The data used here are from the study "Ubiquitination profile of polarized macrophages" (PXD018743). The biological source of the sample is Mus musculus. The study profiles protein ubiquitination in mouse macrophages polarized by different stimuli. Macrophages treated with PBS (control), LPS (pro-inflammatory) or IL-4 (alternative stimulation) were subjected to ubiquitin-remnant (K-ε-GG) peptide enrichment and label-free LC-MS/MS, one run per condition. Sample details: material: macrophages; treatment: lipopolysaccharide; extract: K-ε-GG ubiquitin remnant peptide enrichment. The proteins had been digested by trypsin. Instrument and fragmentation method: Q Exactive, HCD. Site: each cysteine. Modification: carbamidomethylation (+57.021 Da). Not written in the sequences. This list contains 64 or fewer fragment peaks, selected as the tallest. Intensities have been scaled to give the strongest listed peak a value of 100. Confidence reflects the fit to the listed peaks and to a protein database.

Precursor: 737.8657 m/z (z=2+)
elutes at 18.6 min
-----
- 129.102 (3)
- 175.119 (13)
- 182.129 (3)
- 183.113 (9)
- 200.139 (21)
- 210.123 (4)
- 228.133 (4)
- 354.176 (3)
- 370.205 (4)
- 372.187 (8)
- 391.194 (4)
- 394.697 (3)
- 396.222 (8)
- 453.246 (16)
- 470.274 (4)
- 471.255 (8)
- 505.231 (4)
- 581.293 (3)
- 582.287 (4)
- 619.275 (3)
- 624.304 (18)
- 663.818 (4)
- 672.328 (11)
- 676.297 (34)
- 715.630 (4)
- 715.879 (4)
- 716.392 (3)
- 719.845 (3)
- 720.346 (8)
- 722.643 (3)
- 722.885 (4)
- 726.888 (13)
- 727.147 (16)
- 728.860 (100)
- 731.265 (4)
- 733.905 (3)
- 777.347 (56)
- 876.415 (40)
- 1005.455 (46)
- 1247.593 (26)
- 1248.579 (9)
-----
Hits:
1) QVK(gg)EVTGNNSER, confident, 99%
Modified residues: a diglycine remnant of ubiquitin on K3
Precursor mass error: -0.2 ppm
Explained intensity: 78%
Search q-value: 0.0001
Source protein: FERM domain-containing protein 8 (Frmd8, Q3UFK8)
Precursor neutral mass: 1473.717 Da
Order not fixed by the main ion series: Q1-V2, S10-E11
Fragment ions:
175.119: y1
200.139: a2
210.123: b2-18
228.133: b2
354.176: K(gg)E-18 internal
372.187: K(gg)E internal
391.194: y3
453.246: b3-17
470.274: b3
471.255: VK(gg)E internal
505.231: y4
581.293: b4-18
582.287: b4-17
619.275: y5
624.304: y10(2+)
676.297: y6
728.860: precursor-18(2+)
777.347: y7
876.415: y8
1005.455: y9
1247.593: y10